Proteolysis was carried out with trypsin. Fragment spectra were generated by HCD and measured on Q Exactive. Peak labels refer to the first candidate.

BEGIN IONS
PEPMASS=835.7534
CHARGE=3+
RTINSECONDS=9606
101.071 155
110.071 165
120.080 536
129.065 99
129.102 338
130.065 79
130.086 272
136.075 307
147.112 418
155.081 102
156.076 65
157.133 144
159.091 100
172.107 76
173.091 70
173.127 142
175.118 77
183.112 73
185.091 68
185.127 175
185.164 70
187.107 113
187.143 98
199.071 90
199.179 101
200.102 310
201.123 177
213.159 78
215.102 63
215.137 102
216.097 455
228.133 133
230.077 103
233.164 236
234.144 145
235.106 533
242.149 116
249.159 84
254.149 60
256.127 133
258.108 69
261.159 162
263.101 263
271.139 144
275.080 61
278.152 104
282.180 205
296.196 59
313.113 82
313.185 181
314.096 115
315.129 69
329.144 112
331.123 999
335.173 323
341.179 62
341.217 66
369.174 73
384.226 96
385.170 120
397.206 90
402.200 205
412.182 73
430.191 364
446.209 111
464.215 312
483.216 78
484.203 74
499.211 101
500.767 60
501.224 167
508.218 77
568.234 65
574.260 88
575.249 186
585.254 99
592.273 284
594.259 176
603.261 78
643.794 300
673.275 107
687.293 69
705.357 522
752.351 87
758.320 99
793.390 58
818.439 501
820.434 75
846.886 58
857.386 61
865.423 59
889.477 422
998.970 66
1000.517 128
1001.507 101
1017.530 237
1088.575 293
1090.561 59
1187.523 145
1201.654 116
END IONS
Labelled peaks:
* 147.112 = y1 +K
* 278.152 = y2 +M
* 335.173 = y3 +G
* 464.215 = y4 +E
* 592.273 = y5 +Q
* 705.357 = y6 +L
* 818.439 = y7 +I
* 889.477 = y8 +A
* 1017.530 = y9 +Q
* 1088.575 = y10 +A
* 1201.654 = y11 +L
* 216.097 = b2 +TN
* 331.123 = b3 +D
* 430.191 = b4 +V
* 501.224 = b5 +A
* 673.275 = b7 +GD
* 129.102 = y1-H2O
* 130.086 = y1-NH3
* 446.209 = y4-H2O
* 574.260 = y5-H2O
* 575.249 = y5-NH3
* 1000.517 = y9-NH3
* 199.071 = b2-NH3
* 313.113 = b3-H2O
* 314.096 = b3-NH3
* 412.182 = b4-H2O
* 483.216 = b5-H2O
* 484.203 = b5-NH3
* 402.200 = a4
* 129.065 = internal AG
* 155.081 = internal TA-H2O
* 157.133 = internal LA-CO
* 172.107 = internal AQ-CO
* 173.091 = internal TA
* 173.127 = internal TV-CO
* 183.112 = internal TV-H2O
* 185.127 = internal LA
* 185.164 = internal VL-CO
* 187.107 = internal DV-CO
* 200.102 = internal AQ
* 201.123 = internal TV
* 213.159 = internal VL
* 215.102 = internal DV
* 228.133 = internal VAG
* 230.077 = internal ND
* 242.149 = internal LQ
* 258.108 = internal QE
* 271.139 = internal AQA
* 313.185 = internal LAQ
* 315.129 = internal QEG
* 329.144 = internal NDV
* 101.071 = immonium Q
Best match: TNDVAGDGTTTATVLAQAILQEGMK - firm
Molecular formula: C104H177N29O40S
Error: -1.8 ppm
Share of listed intensity explained: 63%
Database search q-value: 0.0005
Observed mass: 2504.238 Da
Order not shown by the fragments: T1-N2, G6-D7, G8-V14